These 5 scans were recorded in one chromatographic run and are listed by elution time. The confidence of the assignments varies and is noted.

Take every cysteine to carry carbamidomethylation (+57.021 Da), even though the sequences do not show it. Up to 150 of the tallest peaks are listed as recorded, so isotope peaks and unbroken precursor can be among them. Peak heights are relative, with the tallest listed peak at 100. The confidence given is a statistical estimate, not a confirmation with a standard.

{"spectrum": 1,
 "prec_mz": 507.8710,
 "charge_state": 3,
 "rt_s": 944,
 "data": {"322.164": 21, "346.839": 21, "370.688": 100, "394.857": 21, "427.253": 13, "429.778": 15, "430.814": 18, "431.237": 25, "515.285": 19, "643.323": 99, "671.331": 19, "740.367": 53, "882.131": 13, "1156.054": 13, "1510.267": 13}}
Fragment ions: b7 (740.367), b7²⁺ (370.688)
Proposed peptides:
1) NSQKPANEDSDDDS - low

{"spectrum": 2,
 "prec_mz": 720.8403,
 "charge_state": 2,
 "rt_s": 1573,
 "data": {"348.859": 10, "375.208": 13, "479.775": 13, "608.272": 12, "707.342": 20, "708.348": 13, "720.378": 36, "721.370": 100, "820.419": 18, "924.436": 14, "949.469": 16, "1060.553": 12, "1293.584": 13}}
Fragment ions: y5 (608.272), y6 (707.342), y7 (820.419), y8 (949.469), y11 (1293.584), y6 iso1 (708.348)
Proposed peptides:
1) FSEQELVDCSVK - fairly high
Calculated mass: 1439.6602 Da
Mass error: +4.0 ppm
Share of listed intensity explained: 32%

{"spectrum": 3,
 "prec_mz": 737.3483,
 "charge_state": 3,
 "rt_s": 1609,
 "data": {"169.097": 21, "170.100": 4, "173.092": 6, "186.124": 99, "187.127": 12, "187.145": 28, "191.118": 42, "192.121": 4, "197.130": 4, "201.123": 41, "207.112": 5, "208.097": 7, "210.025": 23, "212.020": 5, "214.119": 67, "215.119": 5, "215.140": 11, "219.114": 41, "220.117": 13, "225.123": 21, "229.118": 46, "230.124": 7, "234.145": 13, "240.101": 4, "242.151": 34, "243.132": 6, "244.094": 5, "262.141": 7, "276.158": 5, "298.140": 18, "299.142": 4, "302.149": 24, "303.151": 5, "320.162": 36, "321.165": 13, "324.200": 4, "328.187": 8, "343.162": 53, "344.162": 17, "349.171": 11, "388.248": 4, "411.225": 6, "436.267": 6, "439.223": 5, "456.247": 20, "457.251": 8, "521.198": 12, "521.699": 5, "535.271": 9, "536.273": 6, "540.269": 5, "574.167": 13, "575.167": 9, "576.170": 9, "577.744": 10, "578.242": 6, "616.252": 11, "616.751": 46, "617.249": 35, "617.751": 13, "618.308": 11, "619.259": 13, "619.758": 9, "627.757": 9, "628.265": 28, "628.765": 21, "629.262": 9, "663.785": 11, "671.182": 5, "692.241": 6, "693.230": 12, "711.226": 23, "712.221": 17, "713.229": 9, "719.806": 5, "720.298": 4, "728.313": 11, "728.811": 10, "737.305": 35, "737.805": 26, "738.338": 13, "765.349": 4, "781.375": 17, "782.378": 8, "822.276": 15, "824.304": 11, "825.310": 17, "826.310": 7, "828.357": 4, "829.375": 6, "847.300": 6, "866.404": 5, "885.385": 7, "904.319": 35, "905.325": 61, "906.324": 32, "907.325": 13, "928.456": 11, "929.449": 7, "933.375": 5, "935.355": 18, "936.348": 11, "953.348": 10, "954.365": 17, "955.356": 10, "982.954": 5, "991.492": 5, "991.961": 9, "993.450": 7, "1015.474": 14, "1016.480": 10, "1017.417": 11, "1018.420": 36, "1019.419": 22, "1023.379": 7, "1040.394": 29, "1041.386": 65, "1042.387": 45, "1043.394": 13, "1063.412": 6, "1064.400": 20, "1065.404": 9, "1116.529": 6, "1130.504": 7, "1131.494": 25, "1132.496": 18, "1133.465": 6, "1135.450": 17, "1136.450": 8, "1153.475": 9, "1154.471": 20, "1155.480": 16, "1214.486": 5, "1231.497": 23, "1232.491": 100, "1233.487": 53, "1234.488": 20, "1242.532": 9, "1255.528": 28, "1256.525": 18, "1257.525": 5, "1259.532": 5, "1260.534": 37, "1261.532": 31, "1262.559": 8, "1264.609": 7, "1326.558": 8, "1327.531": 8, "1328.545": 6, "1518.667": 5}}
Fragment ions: y2 (276.158), y5 (618.308), y6 (781.375), y7 (928.456), y8 (1015.474), y9 (1116.529), y13 (1518.667), y14²⁺ (828.357), y15²⁺ (885.385), b2 (229.118), b3 (328.187), b9 (993.450), y17-NH3²⁺ (982.954), a2 (201.123), b2 iso1 (230.124), y6 iso1 (782.378), y8 iso1 (1016.480)
Proposed peptides:
1) VEVLNHN[+0.9840]GETTSFYNEVEK - medium
2) VEVLN[+0.9840]HNGETTSFYNEVEK - very low
The peaks do not settle the modification site.

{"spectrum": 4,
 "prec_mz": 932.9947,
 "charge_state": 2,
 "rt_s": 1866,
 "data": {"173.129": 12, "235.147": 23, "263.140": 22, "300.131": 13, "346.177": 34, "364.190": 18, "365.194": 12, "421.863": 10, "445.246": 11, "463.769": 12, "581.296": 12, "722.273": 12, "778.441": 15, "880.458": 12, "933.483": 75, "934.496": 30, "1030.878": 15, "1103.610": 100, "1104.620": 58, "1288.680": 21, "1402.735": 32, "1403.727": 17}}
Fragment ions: y6 (778.441), y9 (1103.610), y11 (1288.680), y12 (1402.735), b2 (263.140), b3 (364.190), b3-H2O (346.177), b4-H2O (445.246), a2 (235.147), internal NGQ (300.131), y9 iso1 (1104.620), y12 iso1 (1403.727)
Proposed peptides:
1) VYTVNGQPDIIQQVYK - fairly high
Calculated mass: 1863.9731 Da
Mass error: +1.0 ppm
Share of listed intensity explained: 64%

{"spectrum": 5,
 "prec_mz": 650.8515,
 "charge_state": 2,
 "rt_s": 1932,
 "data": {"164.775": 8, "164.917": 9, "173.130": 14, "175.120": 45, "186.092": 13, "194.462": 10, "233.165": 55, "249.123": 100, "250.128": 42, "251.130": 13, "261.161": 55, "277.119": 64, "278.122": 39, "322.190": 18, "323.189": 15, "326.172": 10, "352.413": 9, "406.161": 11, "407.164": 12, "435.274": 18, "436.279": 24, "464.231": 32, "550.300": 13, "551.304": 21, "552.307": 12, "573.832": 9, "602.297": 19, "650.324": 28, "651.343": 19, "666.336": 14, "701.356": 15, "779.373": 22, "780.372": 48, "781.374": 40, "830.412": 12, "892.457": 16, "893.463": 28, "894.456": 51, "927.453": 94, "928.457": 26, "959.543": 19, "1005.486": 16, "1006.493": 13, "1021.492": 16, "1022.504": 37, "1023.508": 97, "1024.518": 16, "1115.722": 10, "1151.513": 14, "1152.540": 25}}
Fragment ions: y1 (175.120), y5 (602.297), y6 (701.356), y7 (830.412), y8 (927.453), y8²⁺ (464.231), b2 (261.161), y9-NH3 (1023.508), a2 (233.165), internal PEV (326.172), y8 iso1 (928.457), y9-NH3 iso1 (1024.518)
Proposed peptides:
1) FLLPEVQSPDR - high
Calculated mass: 1299.6823 Da
Mass error: +4.7 ppm
Share of listed intensity explained: 35%

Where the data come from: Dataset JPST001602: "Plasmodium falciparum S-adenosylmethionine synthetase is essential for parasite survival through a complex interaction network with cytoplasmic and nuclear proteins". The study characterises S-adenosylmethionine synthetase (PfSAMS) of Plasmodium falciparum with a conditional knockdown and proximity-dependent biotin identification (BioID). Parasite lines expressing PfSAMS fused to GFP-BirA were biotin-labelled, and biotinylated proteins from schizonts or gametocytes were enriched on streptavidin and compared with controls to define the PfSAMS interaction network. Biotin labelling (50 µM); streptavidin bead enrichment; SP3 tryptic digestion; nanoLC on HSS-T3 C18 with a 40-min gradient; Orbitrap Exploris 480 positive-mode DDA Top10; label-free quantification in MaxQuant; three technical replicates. Conditions of this sample: organism: Plasmodium falciparum; strain: NF54; extract: streptavidin pull-down of biotinylated proteins; method: nanoLC-MS/MS Orbitrap Exploris 480 DDA positive mode. The digesting enzyme was trypsin. Fragmentation technique: HCD.